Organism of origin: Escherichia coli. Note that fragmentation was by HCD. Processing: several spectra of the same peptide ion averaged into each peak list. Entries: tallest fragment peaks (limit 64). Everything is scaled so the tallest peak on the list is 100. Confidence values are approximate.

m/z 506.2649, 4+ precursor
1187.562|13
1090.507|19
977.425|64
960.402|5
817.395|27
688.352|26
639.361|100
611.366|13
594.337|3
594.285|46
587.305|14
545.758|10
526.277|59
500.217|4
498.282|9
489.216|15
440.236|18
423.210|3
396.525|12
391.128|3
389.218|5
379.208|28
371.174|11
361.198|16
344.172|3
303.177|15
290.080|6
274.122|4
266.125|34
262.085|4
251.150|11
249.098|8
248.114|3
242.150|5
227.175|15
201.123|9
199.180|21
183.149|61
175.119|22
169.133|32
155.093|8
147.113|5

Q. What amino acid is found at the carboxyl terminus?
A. Arginine, i.e. R.

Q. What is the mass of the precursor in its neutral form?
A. That works out to 2021.030 Da: (m/z − 1.00728) × 4.

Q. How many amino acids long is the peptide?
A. It has 16 residues.

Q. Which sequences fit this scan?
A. HQLFLPVPLC(cam)ETFHQR
Confidence: near certain, 99%

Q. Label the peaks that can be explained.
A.
175.12 y1+
303.18 y2+
440.24 y3+
587.31 y4+
688.35 y5+
817.40 y6+
977.43 y7+
489.22 y7++
1090.51 y8+
545.76 y8++
1187.56 y9+
594.29 y9++
396.53 y9+++
266.13 b2+
379.21 b3+
526.28 b4+
639.36 b5+
423.21 y3-NH3+
960.40 y7-NH3+
248.11 b2-H2O+
249.10 b2-NH3+
361.20 b3-H2O+
498.28 a4+
611.37 a5+
242.15 int(QL)
262.09 int(C(cam)E-CO)
274.12 int(LC(cam))
290.08 int(C(cam)E)
371.17 int(PLC(cam))
389.22 int(QLF)
391.13 int(C(cam)ET)
500.22 int(PLC(cam)E)